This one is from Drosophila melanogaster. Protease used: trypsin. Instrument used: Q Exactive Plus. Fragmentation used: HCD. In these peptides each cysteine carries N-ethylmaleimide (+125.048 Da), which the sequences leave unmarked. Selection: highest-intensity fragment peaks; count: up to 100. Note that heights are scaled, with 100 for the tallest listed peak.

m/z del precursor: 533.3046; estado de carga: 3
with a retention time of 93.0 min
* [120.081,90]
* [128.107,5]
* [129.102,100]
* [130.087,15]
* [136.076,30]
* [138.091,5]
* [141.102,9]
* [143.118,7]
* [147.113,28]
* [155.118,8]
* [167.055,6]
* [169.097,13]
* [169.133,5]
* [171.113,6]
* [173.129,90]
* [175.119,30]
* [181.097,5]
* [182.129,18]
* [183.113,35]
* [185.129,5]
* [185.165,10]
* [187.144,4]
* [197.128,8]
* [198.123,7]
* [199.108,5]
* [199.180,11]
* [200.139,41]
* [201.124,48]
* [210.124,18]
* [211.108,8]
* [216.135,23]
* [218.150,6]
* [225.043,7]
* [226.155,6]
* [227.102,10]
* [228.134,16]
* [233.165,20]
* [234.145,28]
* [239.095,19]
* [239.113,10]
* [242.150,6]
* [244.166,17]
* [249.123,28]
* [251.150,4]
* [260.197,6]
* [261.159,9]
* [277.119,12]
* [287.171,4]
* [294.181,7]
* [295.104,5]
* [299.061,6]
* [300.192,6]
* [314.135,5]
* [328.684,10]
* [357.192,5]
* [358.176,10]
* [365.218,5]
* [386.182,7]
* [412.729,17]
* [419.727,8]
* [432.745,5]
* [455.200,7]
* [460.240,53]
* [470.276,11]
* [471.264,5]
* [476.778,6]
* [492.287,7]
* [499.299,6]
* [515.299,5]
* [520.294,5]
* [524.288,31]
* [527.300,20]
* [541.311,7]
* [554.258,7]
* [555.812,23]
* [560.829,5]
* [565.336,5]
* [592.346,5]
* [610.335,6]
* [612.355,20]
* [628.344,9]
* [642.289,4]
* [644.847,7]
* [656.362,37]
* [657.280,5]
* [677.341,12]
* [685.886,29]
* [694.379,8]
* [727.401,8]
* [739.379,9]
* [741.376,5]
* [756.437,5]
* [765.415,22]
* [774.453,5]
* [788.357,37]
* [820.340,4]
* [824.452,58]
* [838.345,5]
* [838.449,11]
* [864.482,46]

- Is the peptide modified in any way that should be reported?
  No modifications to list.

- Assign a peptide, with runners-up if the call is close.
  - QVFLASKPAPVPESK	0.99

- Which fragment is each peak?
  y1-H2O (129.102), F immonium (120.081), y8 (824.452), y4 (460.240), a2 (200.139), y6 (656.362), y13 2+ (685.886), y1 (147.113), y2 (234.145), y2-H2O (216.135), y11 2+ (555.812), parent-H2O 3+ (527.300), y12 2+ (612.355), b2-H2O (210.124), y8 2+ (412.729), b2 (228.134), y1-NH3 (130.087), b4-H2O (470.276), b3-NH3 (358.176), y6 2+ (328.684), b6-H2O (628.344), y7 (727.401), b2-NH3 (211.108), internal PVP (294.181), b5-H2O (541.311), y9 2+ (476.778), b3-H2O (357.192), b7-H2O (756.437), b11-H2O 2+ (560.829), internal PES (314.135), b4-NH3 (471.264), internal PAPV (365.218), b7 (774.453), internal ASK (287.171)
Likely interfering peptide: TVVAEYAIAK (2+), giving b2 (201.124), y2 (218.150), b3 (300.192), y5 (565.336), y6 (694.379), y7 (765.415), y8 (864.482)